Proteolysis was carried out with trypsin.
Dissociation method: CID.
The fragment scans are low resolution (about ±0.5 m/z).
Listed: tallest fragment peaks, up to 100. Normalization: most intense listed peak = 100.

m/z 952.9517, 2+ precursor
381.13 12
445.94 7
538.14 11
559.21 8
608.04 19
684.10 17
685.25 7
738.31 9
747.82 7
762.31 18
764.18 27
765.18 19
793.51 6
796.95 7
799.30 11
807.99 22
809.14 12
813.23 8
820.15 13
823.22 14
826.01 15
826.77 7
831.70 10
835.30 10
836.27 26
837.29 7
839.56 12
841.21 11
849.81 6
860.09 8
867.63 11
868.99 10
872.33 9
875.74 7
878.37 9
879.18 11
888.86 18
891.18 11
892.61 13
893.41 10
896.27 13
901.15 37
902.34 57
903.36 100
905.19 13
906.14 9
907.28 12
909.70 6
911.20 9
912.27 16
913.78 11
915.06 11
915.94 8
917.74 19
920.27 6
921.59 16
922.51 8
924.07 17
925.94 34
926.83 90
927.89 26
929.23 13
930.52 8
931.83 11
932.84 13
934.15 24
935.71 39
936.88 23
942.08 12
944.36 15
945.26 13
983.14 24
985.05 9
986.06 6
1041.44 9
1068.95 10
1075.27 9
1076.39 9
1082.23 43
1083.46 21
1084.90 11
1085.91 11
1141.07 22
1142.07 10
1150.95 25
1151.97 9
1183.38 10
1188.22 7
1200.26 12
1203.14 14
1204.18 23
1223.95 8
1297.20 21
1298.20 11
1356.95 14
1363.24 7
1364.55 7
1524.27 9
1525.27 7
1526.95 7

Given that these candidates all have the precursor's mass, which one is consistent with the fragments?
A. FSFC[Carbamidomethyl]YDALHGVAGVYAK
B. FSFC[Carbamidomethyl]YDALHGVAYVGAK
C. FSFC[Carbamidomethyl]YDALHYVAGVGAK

Pick A, FSFC[Carbamidomethyl]YDALHGVAGVYAK.

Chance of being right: 99%
Fragment matches:
| m/z | ion |
|---|---|
| 381.13 | y3+ |
| 608.04 | y6+ |
| 764.18 | y8+ |
| 901.15 | y9+ |
| 1200.26 | y12+ |
| 1363.24 | y13+ |
| 762.31 | y14++ |
| 879.18 | y16++ |
| 820.15 | b6+ |
| 891.18 | b7+ |
| 1141.07 | b9+ |
| 1297.20 | b11+ |
| 1524.27 | b14+ |
| 1183.38 | y12-NH3+ |
| 1142.07 | b9+ isotope |
| 1298.20 | b11+ isotope |
| 1525.27 | b14+ isotope |